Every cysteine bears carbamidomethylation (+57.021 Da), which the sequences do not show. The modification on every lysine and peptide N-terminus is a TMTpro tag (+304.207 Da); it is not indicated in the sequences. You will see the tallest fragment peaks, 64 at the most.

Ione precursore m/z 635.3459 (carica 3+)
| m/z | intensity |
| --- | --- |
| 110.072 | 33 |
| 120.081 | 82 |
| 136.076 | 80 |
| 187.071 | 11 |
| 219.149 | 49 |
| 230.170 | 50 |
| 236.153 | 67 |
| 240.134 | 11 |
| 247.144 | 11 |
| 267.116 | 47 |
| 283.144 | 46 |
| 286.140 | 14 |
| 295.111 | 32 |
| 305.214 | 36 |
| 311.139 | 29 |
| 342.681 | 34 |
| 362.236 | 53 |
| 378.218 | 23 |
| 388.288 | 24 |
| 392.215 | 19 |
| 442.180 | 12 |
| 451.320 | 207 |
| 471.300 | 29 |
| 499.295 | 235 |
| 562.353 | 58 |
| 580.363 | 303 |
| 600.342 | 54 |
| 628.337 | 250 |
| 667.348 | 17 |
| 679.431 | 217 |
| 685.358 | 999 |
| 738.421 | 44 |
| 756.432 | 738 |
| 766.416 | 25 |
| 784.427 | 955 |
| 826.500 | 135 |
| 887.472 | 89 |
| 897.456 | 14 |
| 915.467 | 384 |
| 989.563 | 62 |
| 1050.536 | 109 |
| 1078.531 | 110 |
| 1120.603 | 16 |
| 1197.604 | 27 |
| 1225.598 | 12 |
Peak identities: H immonium at 110.07 | F immonium at 120.08 | Y immonium at 136.08 | internal-EG at 187.07 | internal-FV-28 at 219.15 | internal-FV at 247.14 | internal-MY-28 at 267.12 | internal-YF-28 at 283.14 | internal-EGV at 286.14 | internal-MY at 295.11 | cleaved tag at 305.21 | internal-YF at 311.14 | b1 at 362.24 | internal-MYF at 442.18 | y1 at 451.32 | a2 at 471.30 | b2 at 499.30 | y2-18 at 562.35 | y2 at 580.36 | a3 at 600.34 | b3 at 628.34 | b4-18 at 667.35 | y3 at 679.43 | b4 at 685.36 | a5 at 756.43 | b5-18 at 766.42 | b5 at 784.43 | y4 at 826.50 | a6 at 887.47 | b6-18 at 897.46 | b6 at 915.47 | y5 at 989.56 | a7 at 1050.54 | b7 at 1078.53 | y6 at 1120.60 | a8 at 1197.60 | b8 at 1225.60
Peptide candidates:
* GHEGVMYFVEK (99%)
Molecular formula: C75[13C]14H136N16[15N]4O23S | Theoretical neutral mass: 1903.0159 Da | Cleavages seen: 10 of 10 | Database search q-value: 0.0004 | From protein: Myomesin-1-like (LOC103061972, A0A9F2QWU4) | Protein positions: 651-661 | Protein's organism: Python bivittatus | Order not fixed by the main ion series: none

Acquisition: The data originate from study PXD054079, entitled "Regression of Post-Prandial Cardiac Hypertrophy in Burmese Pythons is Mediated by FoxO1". The origin of the sample is Python bivittatus. The sample: material: heart ventricle tissue; mixed: pooled feeding timepoints (TMT multiplex). Proteolysis was carried out with trypsin. Measured on Q Exactive HF-X. Multiply charged fragments may be listed at their singly charged m/z, since the data were charge-deconvoluted.